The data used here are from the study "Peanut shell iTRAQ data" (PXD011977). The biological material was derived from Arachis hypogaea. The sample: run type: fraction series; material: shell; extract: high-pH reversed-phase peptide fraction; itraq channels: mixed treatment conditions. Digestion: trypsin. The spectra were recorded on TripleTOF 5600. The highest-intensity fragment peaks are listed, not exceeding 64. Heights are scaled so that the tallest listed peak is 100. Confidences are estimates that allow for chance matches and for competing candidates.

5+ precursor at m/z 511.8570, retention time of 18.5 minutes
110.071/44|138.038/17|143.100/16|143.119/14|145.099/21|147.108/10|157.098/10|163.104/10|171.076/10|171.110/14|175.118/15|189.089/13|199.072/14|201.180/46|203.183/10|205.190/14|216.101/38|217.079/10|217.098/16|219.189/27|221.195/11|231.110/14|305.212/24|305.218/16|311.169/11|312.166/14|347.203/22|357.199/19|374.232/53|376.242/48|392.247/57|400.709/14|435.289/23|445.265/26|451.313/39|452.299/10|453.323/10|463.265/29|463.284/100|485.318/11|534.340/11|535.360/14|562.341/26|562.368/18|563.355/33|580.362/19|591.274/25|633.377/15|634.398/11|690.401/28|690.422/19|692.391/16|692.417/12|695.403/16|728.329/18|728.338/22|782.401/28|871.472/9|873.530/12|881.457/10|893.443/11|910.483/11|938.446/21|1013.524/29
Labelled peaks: y1 +R = 175.118; y3 +TA = 347.203; y5 +ED = 591.274; y6 +H = 728.329; y8 +PL = 938.446; b1 +(itraq8)-A = 376.242; b4(2+) +HAE = 357.199; b5(2+) +S = 400.709; b7 +VN = 1013.524; b5-H2O = 782.401; b6-H2O = 881.457; a2 = 485.318; imm. H = 110.071; cleaved tag = 305.212
Potential peptides:
1. (itraq8)-AHAESVNLQFESPLHEDTAR, 90%
Mods: an iTRAQ 8-plex tag on the N-terminus | Molecular formula: C103[13C]7H171N32[15N]O37 | Precursor error: -9.1 ppm | Share of listed intensity explained: 24% | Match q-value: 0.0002 | Order taken from the database: H2-E4, V6-N7, L8-S12, P13-L14, E16-D17, T18-A19
Looks chimeric with: (itraq8)-SAVAGLSQISENEK(itraq8) (4+), giving y1 = 451.313; b2 = 463.284; b3 = 562.341; y2 = 580.362; b4 = 633.377; b5 = 690.401; y5 = 910.483